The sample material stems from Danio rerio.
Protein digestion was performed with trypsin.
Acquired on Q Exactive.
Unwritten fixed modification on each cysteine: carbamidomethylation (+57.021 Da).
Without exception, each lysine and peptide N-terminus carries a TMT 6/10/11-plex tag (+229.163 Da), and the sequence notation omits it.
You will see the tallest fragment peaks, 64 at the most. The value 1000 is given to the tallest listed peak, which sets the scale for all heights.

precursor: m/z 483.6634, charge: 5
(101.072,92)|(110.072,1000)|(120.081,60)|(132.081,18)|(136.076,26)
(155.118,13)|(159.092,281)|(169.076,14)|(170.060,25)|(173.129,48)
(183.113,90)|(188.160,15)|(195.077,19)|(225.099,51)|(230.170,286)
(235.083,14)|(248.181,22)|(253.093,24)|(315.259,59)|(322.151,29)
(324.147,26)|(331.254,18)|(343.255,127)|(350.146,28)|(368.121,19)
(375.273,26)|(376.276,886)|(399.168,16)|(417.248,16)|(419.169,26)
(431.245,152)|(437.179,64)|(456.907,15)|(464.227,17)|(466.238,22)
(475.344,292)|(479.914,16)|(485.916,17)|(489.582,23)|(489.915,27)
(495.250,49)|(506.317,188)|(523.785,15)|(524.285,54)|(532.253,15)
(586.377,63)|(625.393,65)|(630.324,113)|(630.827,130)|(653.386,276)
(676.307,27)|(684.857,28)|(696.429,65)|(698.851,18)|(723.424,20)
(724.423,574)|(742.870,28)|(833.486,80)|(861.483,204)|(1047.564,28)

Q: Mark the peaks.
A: y1 +K 376.276, y2 +V 475.344, b1 +I 343.255, b2 +Y 506.317, b3 +F 653.386, b4 +A 724.423, b5 +H 861.483, b5++ 431.245, b6 +W 1047.564, b6++ 524.285, b8++ +PD 630.324, b9++ +H 698.851, b9+++ 466.238, b10+++ +S 495.250, y3-NH3 586.377, a1 315.259, a3 625.393, a4 696.429, a5 833.486, internal HS 225.099, internal DH 253.093, internal HW 324.147, internal PDH 350.146, internal WPD 399.168, internal PDHS 437.179, imm. Q 101.072, imm. H 110.072, imm. F 120.081, imm. Y 136.076, imm. W 159.092, whole tag 230.170, b8++ iso1 630.827

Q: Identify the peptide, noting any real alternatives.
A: IYFAHWPDHSLGSAQVK - 0.99

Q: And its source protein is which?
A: Hemoglobin, alpha adult 2 isoform X1 (hbaa2, A0AC58IQ12), residues 74 to 90.

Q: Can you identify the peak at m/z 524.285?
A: m/z 524.285 = b6++; the first 6 residues (IYFAHW), charge 2+.

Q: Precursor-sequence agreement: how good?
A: The expected m/z is 483.6662, making the error -5.9 ppm.

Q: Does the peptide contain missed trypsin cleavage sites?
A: No.